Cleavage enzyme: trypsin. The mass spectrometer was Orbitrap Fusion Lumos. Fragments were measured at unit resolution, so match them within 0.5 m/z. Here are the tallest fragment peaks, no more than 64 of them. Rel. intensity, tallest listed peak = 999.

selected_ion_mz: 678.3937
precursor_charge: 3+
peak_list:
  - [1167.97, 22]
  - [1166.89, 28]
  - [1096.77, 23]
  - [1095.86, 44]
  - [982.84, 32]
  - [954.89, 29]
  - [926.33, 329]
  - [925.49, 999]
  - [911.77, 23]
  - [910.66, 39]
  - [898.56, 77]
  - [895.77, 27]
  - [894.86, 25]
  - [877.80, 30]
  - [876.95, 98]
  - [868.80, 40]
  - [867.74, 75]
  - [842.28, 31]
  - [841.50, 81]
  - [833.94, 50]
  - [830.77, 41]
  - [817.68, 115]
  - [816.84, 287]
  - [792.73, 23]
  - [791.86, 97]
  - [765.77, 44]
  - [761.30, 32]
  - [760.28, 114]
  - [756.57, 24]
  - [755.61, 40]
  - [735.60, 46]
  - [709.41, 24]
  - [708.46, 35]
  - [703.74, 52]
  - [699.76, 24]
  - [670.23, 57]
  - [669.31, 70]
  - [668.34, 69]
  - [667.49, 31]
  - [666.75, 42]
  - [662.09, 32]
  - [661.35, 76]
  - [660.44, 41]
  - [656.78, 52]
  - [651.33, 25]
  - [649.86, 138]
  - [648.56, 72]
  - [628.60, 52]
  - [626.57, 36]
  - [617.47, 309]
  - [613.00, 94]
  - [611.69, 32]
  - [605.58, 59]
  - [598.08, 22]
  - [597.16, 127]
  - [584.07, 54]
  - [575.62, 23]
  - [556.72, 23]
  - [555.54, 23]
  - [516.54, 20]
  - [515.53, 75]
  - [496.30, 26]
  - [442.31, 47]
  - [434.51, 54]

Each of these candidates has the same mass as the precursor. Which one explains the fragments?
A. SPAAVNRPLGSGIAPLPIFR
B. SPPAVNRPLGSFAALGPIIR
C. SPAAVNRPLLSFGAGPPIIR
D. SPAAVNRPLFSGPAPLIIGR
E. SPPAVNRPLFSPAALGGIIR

E. Count of matched b and y ions: 3 for A, 7 for B, 3 for C, 3 for D and 16 for E.

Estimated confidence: 0.99
Peaks accounted for: 617.47 is y18+++ | 649.86 is y19+++ | 760.28 is b15++ | 791.86 is y15++ | 816.84 is b17++ | 876.95 is y17++ | 925.49 is y18++